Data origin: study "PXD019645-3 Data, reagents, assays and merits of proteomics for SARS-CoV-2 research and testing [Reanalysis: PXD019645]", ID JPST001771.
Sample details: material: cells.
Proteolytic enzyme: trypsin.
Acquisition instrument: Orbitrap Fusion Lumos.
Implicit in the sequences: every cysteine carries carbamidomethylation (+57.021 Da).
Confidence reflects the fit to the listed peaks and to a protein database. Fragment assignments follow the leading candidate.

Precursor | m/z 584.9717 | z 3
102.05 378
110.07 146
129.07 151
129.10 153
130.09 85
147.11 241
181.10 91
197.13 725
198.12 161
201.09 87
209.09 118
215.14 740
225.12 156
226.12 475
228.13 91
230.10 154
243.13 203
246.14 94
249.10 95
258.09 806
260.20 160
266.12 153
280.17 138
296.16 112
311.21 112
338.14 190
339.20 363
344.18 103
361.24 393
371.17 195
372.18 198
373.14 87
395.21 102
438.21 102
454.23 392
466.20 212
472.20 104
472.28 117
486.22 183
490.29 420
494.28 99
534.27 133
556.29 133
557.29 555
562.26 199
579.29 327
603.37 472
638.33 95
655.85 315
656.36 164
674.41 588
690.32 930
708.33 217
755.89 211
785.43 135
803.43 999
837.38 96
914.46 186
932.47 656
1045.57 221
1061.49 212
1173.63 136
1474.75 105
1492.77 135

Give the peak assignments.
803.43 (y14-H2O^2); 690.32 (b6-H2O); 215.14 (a2); 674.41 (y6); 603.37 (y5); 490.29 (y4); 361.24 (y3); 102.05 (a1); 655.85 (y11^2); 147.11 (y1); 1045.57 (y9); 708.33 (b6); 1061.49 (b9-H2O); 466.20 (int. AEHQ); 755.89 (y13^2); 243.13 (b2); 562.26 (b5-H2O); 372.18 (int. LEE); 338.14 (int. AEH); 260.20 (y2); 225.12 (b2-H2O); 129.10 (y1-H2O); 266.12 (int. HQ); 110.07 (immonium H); 1173.63 (y10); 785.43 (y7-H2O); 1492.77 (y13-H2O); 472.28 (y4-H2O); 296.16 (b3-H2O); 344.18 (int. LET); 201.09 (int. AE); 130.09 (y1-NH3)

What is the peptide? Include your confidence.
EIAEHQLEEALETLK
ID confidence: firm, 99%
Competing matches: none

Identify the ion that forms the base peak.
m/z 803.43 is identified as y14-H2O^2, representing the last 14 residues (IAEHQLEEALETLK), charge 2+ after loss of water.

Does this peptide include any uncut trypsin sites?
Count: 0.

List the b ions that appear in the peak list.
b2 and b6.

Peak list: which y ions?
y1, y2, y3, y4, y5, y6, y9, y10, y11 and y13.